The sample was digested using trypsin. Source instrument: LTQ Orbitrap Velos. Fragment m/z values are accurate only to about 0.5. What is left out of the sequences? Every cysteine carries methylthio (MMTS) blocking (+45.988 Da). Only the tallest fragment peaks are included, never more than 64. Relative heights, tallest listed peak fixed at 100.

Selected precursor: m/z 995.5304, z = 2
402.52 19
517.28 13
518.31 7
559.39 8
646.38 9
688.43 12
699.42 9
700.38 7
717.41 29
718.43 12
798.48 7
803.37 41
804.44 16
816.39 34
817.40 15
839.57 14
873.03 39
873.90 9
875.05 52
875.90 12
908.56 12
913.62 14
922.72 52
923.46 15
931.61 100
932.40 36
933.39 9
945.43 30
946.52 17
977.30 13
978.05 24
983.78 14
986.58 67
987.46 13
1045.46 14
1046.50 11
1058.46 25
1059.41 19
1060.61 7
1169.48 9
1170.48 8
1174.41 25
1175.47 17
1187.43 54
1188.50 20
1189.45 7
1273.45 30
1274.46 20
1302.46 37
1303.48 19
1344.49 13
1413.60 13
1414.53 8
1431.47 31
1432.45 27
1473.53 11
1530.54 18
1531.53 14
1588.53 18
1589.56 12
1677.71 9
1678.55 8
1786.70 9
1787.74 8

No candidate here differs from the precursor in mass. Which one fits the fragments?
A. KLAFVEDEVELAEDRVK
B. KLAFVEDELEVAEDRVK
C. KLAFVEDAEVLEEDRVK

Option B: KLAFVEDELEVAEDRVK. Matched b and y ions stand at 23 for A, 27 for B and 20 for C.

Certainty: very high, 99%
Peak assignments: 517.28 y4; 559.39 b5; 646.38 y5; 688.43 b6; 717.41 y6; 718.43 y6 M+1; 798.48 y7-H2O; 803.37 b7; 804.44 b7 M+1; 816.39 y7; 817.40 y7 M+1; 839.57 y14++; 873.03 b15++; 875.05 y15++; 922.72 b16++ or y16-H2O++; 931.61 y16++; 945.43 y8; 946.52 y8 M+1; 986.58 precursor-H2O++; 1045.46 b9; 1046.50 b9 M+1; 1058.46 y9; 1059.41 y9 M+1; 1169.48 y10-H2O; 1174.41 b10; 1175.47 b10 M+1; 1187.43 y10; 1188.50 y10 M+1; 1273.45 b11; 1274.46 b11 M+1; 1302.46 y11; 1303.48 y11 M+1; 1344.49 b12; 1413.60 y12-H2O; 1414.53 y12-H2O M+1; 1431.47 y12; 1432.45 y12 M+1; 1473.53 b13; 1530.54 y13; 1531.53 y13 M+1; 1588.53 b14; 1589.56 b14 M+1; 1677.71 y14; 1678.55 y14 M+1